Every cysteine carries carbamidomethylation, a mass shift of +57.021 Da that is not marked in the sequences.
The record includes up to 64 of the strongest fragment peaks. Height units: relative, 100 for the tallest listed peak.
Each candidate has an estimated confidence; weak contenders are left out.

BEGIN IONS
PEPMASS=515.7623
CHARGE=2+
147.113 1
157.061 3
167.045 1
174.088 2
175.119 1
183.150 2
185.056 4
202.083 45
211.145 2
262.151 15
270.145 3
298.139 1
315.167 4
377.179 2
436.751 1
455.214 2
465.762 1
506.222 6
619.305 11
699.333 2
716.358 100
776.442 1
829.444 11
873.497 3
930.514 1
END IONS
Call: SNLPLEDSR
Est. probability: 0.99
Elemental formula: C42H71N13O17; Precursor mass error: +0.9 ppm; Explained intensity: 93%; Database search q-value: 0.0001; Species: Trichoplusia ni; Observed mass: 1029.510 Da
Fragment assignments:
* 716.358 = y6
* 202.083 = b2
* 262.151 = y2
* 619.305 = y5
* 829.444 = y7
* 506.222 = y4
* 185.056 = b2-NH3
* 315.167 = b3
* 377.179 = y3
* 174.088 = a2
* 699.333 = y6-NH3
* 183.150 = internal-LP-CO
* 211.145 = internal-LP
* 455.214 = internal-PLED
* 175.119 = y1
* 298.139 = b3-NH3

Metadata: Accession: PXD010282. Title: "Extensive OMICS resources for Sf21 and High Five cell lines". Species in the dataset: Spodoptera frugiperda and Trichoplusia ni. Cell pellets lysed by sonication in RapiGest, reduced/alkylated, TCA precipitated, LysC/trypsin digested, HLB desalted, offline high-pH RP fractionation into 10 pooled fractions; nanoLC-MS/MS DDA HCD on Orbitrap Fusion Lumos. Sample conditions: strain: High Five; material: cells; extract: tryptic peptides, high pH reversed-phase prefractionated; method: MaxQuant Andromeda peak list, HCD FTMS. Proteins were digested with trypsin. Fragment m/z values are singly charged equivalents where a charge could be assigned, and as recorded otherwise.